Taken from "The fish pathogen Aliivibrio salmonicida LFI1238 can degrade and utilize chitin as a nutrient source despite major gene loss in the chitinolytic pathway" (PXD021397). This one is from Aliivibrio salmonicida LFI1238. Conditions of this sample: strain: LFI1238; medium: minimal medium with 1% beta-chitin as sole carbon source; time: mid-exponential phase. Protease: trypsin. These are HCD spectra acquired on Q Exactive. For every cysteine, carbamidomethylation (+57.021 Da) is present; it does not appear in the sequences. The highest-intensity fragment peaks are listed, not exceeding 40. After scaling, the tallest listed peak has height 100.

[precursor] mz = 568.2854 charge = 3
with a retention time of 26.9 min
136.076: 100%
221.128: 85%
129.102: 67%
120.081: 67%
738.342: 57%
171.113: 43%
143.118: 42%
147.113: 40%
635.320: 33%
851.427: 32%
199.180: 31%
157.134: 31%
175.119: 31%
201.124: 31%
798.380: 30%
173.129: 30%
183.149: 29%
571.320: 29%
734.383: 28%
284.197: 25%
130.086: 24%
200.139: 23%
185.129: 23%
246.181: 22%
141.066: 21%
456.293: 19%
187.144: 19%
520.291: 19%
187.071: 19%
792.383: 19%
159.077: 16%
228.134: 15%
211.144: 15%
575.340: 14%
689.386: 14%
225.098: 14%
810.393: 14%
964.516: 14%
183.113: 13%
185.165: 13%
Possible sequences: {"VKQDSYAIYDVM[Oxidation]VR": "90%"}
PTMs: oxidation on M12; Formula: C75H119N19O24S; Error: -3.1 ppm; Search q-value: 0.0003
Assignments: 136.08 imm Y | 175.12 y1 | 211.14 b2-17 | 456.29 y4-64 | 520.29 y4 | 571.32 y5-64 | 635.32 y5 | 734.38 y6-64 | 738.34 y12^2 | 792.38 b7 | 798.38 y6